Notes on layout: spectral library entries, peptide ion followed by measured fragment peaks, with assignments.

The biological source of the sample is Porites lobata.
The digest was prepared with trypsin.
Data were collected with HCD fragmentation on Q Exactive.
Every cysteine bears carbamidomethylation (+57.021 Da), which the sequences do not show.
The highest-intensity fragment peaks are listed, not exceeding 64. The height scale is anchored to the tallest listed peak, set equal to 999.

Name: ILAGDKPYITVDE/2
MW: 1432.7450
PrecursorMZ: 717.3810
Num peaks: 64
120.081 68
129.102 133
130.050 79 y1-H2O+
136.076 94 imm Y
147.113 71
148.060 267 y1+
155.081 59
173.128 138 internal TV-CO
175.119 55
183.113 54 internal TV-H2O
185.055 68
185.128 46 internal LA
187.108 45 internal VD-CO
199.180 999 a2+
201.123 177 internal TV
203.066 58
210.025 110
215.102 144 internal VD
215.139 58 internal IT
217.082 42
226.118 42
227.175 710 b2+
228.050 57
245.077 165 y2-H2O+
261.123 41 internal PY
263.087 737 y2+
279.101 57
286.122 58
296.196 120
298.213 79 b3+
316.150 99 internal TVD
362.155 68 y3+
374.207 63 internal PYI
417.246 58
433.175 402
470.262 54 b5+
471.258 46
527.801 59 b10-H2O++
598.356 61 b6+
603.349 43
632.302 57
674.352 61
700.400 89
745.387 206
775.396 46
828.424 97
836.404 49 y7+
846.434 133
858.470 92 b8+
901.472 88
941.509 57
945.502 54
959.516 41
971.558 119 b9+
989.495 61
1048.539 67
1054.592 163 b10-H2O+
1060.528 137
1072.601 127 b10+
1107.469 46
1119.575 59
1136.549 61 y10+
1171.667 63 b11+
1207.585 169 y11+
P(correct): 0.99